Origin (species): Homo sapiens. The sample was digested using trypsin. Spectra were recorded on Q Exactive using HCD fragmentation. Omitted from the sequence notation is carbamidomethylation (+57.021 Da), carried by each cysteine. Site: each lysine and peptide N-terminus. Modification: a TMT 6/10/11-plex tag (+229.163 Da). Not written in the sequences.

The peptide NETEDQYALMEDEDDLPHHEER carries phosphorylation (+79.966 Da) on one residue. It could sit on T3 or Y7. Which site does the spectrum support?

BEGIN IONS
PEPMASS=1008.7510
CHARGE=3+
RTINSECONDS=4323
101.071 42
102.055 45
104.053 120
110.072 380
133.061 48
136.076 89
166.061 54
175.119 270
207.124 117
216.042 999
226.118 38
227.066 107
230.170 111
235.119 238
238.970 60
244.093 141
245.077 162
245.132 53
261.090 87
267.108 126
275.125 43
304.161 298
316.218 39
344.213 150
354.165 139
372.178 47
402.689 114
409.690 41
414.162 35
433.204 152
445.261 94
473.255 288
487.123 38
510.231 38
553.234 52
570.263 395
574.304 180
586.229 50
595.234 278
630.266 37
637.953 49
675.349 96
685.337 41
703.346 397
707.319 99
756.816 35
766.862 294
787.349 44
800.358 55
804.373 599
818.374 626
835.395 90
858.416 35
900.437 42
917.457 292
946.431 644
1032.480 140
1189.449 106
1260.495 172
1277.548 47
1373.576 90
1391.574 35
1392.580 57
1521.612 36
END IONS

Compatible with b4 at 703.346, b5 at 818.374 and b6 at 946.431: Y7. Not compatible: T3. The answer is Y7, corresponding to NETEDQY(ph)ALMEDEDDLPHHEER.

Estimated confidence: 99%
Ion assignments: 175.12 (y1 +R), 304.16 (y2 +E), 433.20 (y3 +E), 570.26 (y4 +H), 707.32 (y5 +H), 354.17 (y5++), 804.37 (y6 +P), 402.69 (y6++), 917.46 (y7 +L), 1032.48 (y8 +D), 1391.57 (y11 +DED), 344.21 (b1 +N), 473.26 (b2 +E), 574.30 (b3 +T), 703.35 (b4 +E), 818.37 (b5 +D), 946.43 (b6 +Q), 1260.50 (b8 +Y(ph)A), 1373.58 (b9 +L), 553.23 (y4-NH3), 787.35 (y6-NH3), 900.44 (y7-NH3), 630.27 (y10-NH3++), 685.34 (b4-H2O), 800.36 (b5-H2O), 316.22 (a1), 445.26 (a2), 675.35 (a4), 207.12 (internal-PH-CO), 227.07 (internal-ED-H2O), 235.12 (internal-PH), 244.09 (internal-DQ), 245.08 (internal-ED), 245.13 (internal-LM), 261.09 (internal-ME), 267.11 (internal-HE), 275.13 (internal-HH), 372.18 (internal-PHH), 487.12 (internal-DQY(ph)), 101.07 (Q immonium), 102.06 (E immonium), 104.05 (M immonium), 110.07 (H immonium), 136.08 (Y immonium), 216.04 (Y(ph) immonium), 230.17 (cleaved tag), 1392.58 (y11 M+1)